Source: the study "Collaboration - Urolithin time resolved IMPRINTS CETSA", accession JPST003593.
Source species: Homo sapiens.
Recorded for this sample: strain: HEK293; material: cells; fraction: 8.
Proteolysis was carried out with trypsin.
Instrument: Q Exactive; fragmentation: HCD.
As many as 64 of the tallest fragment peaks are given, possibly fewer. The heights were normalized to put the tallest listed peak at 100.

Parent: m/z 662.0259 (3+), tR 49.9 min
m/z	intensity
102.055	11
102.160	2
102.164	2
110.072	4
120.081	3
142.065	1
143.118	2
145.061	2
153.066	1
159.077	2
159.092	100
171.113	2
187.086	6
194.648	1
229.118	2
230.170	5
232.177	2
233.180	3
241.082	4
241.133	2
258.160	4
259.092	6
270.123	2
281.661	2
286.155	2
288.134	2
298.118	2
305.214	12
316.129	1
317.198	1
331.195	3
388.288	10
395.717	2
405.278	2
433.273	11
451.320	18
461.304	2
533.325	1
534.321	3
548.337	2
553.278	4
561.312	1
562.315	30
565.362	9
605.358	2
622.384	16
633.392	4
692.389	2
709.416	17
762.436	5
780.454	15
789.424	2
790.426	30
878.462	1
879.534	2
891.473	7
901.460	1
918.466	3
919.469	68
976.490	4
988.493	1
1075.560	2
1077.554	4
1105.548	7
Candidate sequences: {"[TMTpro]-QEVEEWVASGNK[TMTpro]": "high"}
Protein: Bifunctional methylenetetrahydrofolate dehydrogenase/cyclohydrolase, mitochondrial (MTHFD2, P13995) | Location: 55-66 | Neutral mass: 1983.056 Da
Annotated peaks:
159.092	imm(W)
919.469	b5
562.315	b2
790.426	b4
451.320	y1
709.416	y4
622.384	y3
780.454	y5
305.214	tag ion
433.273	b1
102.055	imm(E)
565.362	y2
891.473	a5
1105.548	b6
259.092	int EE
762.436	y5-H2O
258.160	int WV-CO
633.392	a3
1077.554	a6
241.082	int EE-H2O
534.321	a2
298.118	int EW-H2O
159.077	int AS
229.118	int EV
692.389	y4-NH3
605.358	y3-NH3
171.113	int VA
548.337	y2-NH3
145.061	int SG
405.278	a1
143.118	int VA-CO
286.155	int WV
288.134	int EW-CO
316.129	int EW
901.460	b5-H2O